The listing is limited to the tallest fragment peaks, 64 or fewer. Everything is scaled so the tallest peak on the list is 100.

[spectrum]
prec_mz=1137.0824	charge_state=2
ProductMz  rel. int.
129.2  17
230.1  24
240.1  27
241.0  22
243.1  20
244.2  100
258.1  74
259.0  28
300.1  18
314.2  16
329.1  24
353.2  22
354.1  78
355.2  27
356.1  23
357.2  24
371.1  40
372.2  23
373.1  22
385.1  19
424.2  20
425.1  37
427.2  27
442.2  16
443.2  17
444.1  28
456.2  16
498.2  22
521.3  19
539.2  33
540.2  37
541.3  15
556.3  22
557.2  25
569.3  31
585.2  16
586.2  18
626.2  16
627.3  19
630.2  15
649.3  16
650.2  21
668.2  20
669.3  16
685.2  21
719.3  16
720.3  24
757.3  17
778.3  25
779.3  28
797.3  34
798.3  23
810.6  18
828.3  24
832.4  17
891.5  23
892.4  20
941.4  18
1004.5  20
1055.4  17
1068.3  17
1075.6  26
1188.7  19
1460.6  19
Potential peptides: {"QELADQEAAELAIIEEYLPK": "99%"}
PTMs: none
Calculated mass: 2272.1475 Da
Mass error: +1.2 ppm
Intensity explained: 50%
Backbone bonds with an ion: 13 of 19
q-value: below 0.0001
Species: Trichodesmium erythraeum
Measured neutral mass: 2272.150 Da
Fragment assignments: y2 = 244.2, y3 = 357.2, y5 = 649.3, y6 = 778.3, y7 = 891.5, y8 = 1004.5, y9 = 1075.6, y10 = 1188.7, b2 = 258.1, b3 = 371.1, b4 = 442.2, b5 = 557.2, b6 = 685.2, b2-H2O = 240.1, b3-H2O = 353.2, b3-NH3 = 354.1, b4-H2O = 424.2, b4-NH3 = 425.1, b5-H2O = 539.2, b5-NH3 = 540.2, b6-NH3 = 668.2, b7-NH3 = 797.3, b10-NH3 = 1068.3, a2 = 230.1, b5-NH3 iso1 = 541.3

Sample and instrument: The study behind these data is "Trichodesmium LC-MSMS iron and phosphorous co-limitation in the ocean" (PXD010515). Species of origin: Trichodesmium erythraeum IMS101. Experimental condition: strain: IMS101. Enzyme: trypsin. Instrument | Orbitrap Fusion. Fragments were measured at unit resolution, so match them within 0.5 m/z.